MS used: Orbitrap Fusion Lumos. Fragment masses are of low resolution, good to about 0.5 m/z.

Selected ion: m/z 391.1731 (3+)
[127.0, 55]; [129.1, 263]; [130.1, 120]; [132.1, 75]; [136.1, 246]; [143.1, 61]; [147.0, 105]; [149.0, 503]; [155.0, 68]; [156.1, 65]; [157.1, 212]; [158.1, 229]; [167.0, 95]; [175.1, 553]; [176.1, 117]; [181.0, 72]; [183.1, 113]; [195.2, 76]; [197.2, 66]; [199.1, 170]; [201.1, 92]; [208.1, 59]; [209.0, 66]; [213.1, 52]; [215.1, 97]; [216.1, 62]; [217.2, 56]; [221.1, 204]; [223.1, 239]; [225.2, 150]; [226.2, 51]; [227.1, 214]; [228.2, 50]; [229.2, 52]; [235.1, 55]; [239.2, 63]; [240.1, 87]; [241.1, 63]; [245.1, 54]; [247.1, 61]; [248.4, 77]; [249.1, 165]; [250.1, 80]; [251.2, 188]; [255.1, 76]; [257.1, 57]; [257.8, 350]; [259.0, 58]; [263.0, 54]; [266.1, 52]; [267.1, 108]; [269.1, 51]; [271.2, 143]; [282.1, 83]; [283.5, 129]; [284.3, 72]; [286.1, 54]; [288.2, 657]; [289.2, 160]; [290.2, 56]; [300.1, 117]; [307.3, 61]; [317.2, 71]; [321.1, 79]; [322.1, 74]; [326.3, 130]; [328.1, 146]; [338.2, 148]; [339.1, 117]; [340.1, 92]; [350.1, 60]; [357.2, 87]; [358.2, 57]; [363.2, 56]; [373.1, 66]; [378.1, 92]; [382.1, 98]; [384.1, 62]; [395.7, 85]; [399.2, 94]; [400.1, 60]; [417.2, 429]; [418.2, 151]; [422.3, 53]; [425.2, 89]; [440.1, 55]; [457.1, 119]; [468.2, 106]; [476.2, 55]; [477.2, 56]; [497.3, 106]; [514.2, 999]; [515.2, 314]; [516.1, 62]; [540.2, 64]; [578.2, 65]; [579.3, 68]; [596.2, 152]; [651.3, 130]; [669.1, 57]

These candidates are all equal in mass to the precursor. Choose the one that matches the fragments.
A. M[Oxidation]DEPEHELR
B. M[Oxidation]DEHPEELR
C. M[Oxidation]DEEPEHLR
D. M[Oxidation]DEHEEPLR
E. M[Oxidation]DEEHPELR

E. Matched fragment ions of the b and y series: 6 for A, 7 for B, 7 for C, 6 for D and 10 for E.

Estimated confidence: almost certain
Matched peaks: 157.1 y1-H2O, 175.1 y1, 257.8 y4++, 263.0 b2, 288.2 y2, 326.3 y5++, 378.1 b6++, 399.2 y3-H2O, 417.2 y3, 418.2 y3 M+1, 514.2 y4, 515.2 y4 M+1, 651.3 y5